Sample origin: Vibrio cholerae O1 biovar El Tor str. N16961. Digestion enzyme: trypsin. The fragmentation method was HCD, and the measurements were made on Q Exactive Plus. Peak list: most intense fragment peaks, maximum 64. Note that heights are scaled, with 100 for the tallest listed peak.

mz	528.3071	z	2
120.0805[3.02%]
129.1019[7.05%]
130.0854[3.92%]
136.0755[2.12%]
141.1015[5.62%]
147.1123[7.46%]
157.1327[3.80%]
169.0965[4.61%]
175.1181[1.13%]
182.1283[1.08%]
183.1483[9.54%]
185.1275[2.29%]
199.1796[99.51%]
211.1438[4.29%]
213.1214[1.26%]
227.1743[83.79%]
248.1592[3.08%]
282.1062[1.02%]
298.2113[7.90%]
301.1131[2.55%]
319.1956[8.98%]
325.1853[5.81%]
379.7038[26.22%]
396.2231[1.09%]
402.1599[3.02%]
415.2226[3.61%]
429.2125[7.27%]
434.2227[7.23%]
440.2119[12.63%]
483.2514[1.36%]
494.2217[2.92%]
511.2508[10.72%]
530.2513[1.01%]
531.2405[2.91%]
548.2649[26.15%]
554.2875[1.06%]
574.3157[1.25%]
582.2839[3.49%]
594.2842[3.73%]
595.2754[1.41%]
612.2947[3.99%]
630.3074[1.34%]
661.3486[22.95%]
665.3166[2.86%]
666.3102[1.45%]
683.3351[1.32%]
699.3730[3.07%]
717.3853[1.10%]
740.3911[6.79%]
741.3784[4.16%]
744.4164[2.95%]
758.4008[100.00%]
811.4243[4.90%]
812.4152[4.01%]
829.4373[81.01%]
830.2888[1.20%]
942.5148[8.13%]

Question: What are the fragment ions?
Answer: y1 at 147.1123 | y2 at 248.1592 | y3 at 319.1956 | y4 at 434.2227 | y5 at 548.2649 | y6 at 661.3486 | y7 at 758.4008 | y7^2 at 379.7038 | y8 at 829.4373 | y8^2 at 415.2226 | y9 at 942.5148 | b2 at 227.1743 | b3 at 298.2113 | y1-18 at 129.1019 | y1-17 at 130.0854 | y5-18 at 530.2513 | y5-17 at 531.2405 | y7-18 at 740.3911 | y7-17 at 741.3784 | y8-18 at 811.4243 | y8-17 at 812.4152 | a2 at 199.1796 | internal AP-28 at 141.1015 | internal LA-28 at 157.1327 | internal AP at 169.0965 | internal PL-28 at 183.1483 | internal LA at 185.1275 | internal PL at 211.1438 | internal NDA at 301.1131 | internal PLN at 325.1853 | internal APLN at 396.2231 | internal NDAT at 402.1599 | internal PLND at 440.2119 | internal PLNDA at 511.2508 | internal PLNDAT at 612.2947

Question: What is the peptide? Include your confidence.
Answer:
1. LLAPLNDATK [99%]

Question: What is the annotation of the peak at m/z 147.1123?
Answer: The ion y1 gives the peak at m/z 147.1123; it corresponds to the last residue (K), charge 1+.

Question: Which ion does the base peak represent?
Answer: The identity of the m/z 758.4008 peak is y7: the last 7 residues (PLNDATK), charge 1+.

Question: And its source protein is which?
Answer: Uncharacterized protein (VC_1077, Q9KT28), residues 103 to 112.

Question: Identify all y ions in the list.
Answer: y1, y2, y3, y4, y5, y6, y7, y8 and y9.